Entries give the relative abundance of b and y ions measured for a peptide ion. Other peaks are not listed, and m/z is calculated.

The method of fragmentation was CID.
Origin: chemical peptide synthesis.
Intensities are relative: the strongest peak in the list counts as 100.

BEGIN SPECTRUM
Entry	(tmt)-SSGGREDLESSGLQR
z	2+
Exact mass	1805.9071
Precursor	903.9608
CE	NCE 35
ProductMz & Relative & Ion \\
317.202 & 3 & b1 \\
404.234 & 2 & b2 \\
459.728 & 5 & b7²⁺ \\
461.256 & 2 & b3 \\
473.283 & 5 & y4 \\
516.270 & 1 & b8²⁺ \\
518.277 & 3 & b4 \\
560.315 & 5 & y5 \\
580.791 & 5 & b9²⁺ \\
624.307 & 1 & b10²⁺ \\
645.326 & 2 & y11²⁺ \\
647.347 & 53 & y6 \\
667.823 & 1 & b11²⁺ \\
673.837 & 2 & y12²⁺ \\
674.378 & 10 & b5 \\
696.334 & 4 & b12²⁺ \\
702.347 & 5 & y13²⁺ \\
745.863 & 8 & y14²⁺ \\
752.876 & 4 & b13²⁺ \\
776.390 & 8 & y7 \\
803.421 & 16 & b6 \\
816.905 & 37 & b14²⁺ \\
889.474 & 100 & y8 \\
918.448 & 91 & b7 \\
1004.501 & 16 & y9 \\
1031.532 & 5 & b8 \\
1133.543 & 10 & y10 \\
1160.574 & 36 & b9 \\
1247.607 & 3 & b10 \\
1334.639 & 3 & b11 \\
1391.660 & 3 & b12 \\
1504.744 & 5 & b13 \\
1632.803 & 17 & b14 \\
END SPECTRUM

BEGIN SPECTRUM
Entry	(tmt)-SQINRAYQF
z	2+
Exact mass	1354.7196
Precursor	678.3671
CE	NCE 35
ProductMz & Relative & Ion \\
294.145 & 4 & y2 \\
317.202 & 9 & b1 \\
414.748 & 23 & b5²⁺ \\
445.261 & 17 & b2 \\
450.267 & 11 & b6²⁺ \\
457.208 & 1 & y3 \\
531.798 & 27 & b7²⁺ \\
558.345 & 18 & b3 \\
595.828 & 100 & b8²⁺ \\
672.388 & 8 & b4 \\
684.346 & 3 & y5 \\
798.389 & 18 & y6 \\
828.489 & 5 & b5 \\
899.526 & 5 & b6 \\
911.473 & 16 & y7 \\
1039.532 & 16 & y8 \\
1062.589 & 17 & b7 \\
1190.648 & 2 & b8 \\
END SPECTRUM

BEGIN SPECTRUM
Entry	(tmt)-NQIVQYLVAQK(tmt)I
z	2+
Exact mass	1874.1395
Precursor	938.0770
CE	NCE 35
ProductMz & Relative & Ion \\
344.213 & 13 & b1 \\
472.272 & 43 & b2 \\
489.360 & 16 & y2 \\
532.339 & 1 & y7²⁺ \\
585.356 & 47 & b3 \\
617.418 & 20 & y3 \\
645.903 & 1 & y9²⁺ \\
684.424 & 41 & b4 \\
688.456 & 63 & y4 \\
702.445 & 3 & y10²⁺ \\
766.474 & 5 & y11²⁺ \\
787.524 & 41 & y5 \\
812.483 & 44 & b5 \\
872.530 & 100 & b11²⁺ \\
900.608 & 33 & y6 \\
975.546 & 34 & b6 \\
1063.671 & 31 & y7 \\
1088.630 & 44 & b7 \\
1187.699 & 38 & b8 \\
1191.730 & 34 & y8 \\
1258.736 & 16 & b9 \\
1290.798 & 38 & y9 \\
1386.794 & 9 & b10 \\
1403.882 & 13 & y10 \\
1531.941 & 7 & y11 \\
END SPECTRUM

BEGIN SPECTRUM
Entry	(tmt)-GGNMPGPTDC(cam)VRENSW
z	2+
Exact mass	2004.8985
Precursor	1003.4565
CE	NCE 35
ProductMz & Relative & Ion \\
287.192 & 2 & b1 \\
344.213 & 1 & b2 \\
458.256 & 41 & b3 \\
583.748 & 4 & y9²⁺ \\
589.297 & 51 & b4 \\
632.275 & 5 & y10²⁺ \\
686.349 & 3 & b5 \\
691.316 & 6 & y5 \\
709.312 & 3 & y12²⁺ \\
736.353 & 13 & b12²⁺ \\
743.371 & 17 & b6 \\
774.832 & 6 & y13²⁺ \\
790.384 & 3 & y6 \\
800.874 & 17 & b13²⁺ \\
831.854 & 10 & y14²⁺ \\
840.424 & 6 & b7 \\
857.896 & 18 & b14²⁺ \\
860.364 & 2 & y15²⁺ \\
941.471 & 21 & b8 \\
950.415 & 100 & y7 \\
1056.498 & 76 & b9 \\
1065.442 & 6 & y8 \\
1216.529 & 8 & b10 \\
1263.542 & 15 & y10 \\
1315.597 & 7 & b11 \\
1320.564 & 10 & y11 \\
1417.616 & 69 & y12 \\
1548.657 & 6 & y13 \\
1662.700 & 1 & y14 \\
1719.721 & 2 & y15 \\
END SPECTRUM

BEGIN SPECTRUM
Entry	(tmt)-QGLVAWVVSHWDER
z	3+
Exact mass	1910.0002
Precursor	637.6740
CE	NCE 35
ProductMz & Relative & Ion \\
304.162 & 30 & y2 \\
358.229 & 2 & b1 \\
371.667 & 3 & y5²⁺ \\
415.250 & 4 & b2 \\
419.188 & 2 & y3 \\
464.717 & 5 & y7²⁺ \\
514.251 & 2 & y8²⁺ \\
528.334 & 3 & b3 \\
605.268 & 10 & y4 \\
607.291 & 6 & y9²⁺ \\
627.403 & 13 & b4 \\
653.877 & 2 & b10²⁺ \\
698.440 & 22 & b5 \\
742.327 & 9 & y5 \\
746.917 & 5 & b11²⁺ \\
804.430 & 100 & b12²⁺ \\
829.359 & 19 & y6 \\
868.952 & 10 & b13²⁺ \\
884.519 & 12 & b6 \\
928.427 & 17 & y7 \\
983.588 & 7 & b7 \\
1027.496 & 7 & y8 \\
1082.656 & 4 & b8 \\
1169.688 & 3 & b9 \\
END SPECTRUM

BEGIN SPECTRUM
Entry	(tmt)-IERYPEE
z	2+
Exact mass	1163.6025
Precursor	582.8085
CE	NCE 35
ProductMz & Relative & Ion \\
277.103 & 3 & y2 \\
343.254 & 17 & b1 \\
347.164 & 2 & y5²⁺ \\
374.156 & 47 & y3 \\
396.234 & 21 & b4²⁺ \\
411.685 & 3 & y6²⁺ \\
444.761 & 16 & b5²⁺ \\
472.297 & 38 & b2 \\
509.282 & 100 & b6²⁺ \\
537.219 & 29 & y4 \\
628.398 & 21 & b3 \\
693.320 & 30 & y5 \\
791.461 & 10 & b4 \\
822.363 & 25 & y6 \\
1017.557 & 4 & b6 \\
END SPECTRUM

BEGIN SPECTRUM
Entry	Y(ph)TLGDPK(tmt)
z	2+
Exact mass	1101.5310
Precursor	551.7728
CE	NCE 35
ProductMz & Relative & Ion \\
345.085 & 10 & b2 \\
376.276 & 9 & y1 \\
379.734 & 10 & y5²⁺ \\
430.258 & 9 & y6²⁺ \\
458.169 & 7 & b3 \\
473.328 & 100 & y2 \\
515.190 & 8 & b4 \\
588.355 & 12 & y3 \\
630.217 & 52 & b5 \\
645.377 & 35 & y4 \\
727.270 & 2 & b6 \\
758.461 & 10 & y5 \\
END SPECTRUM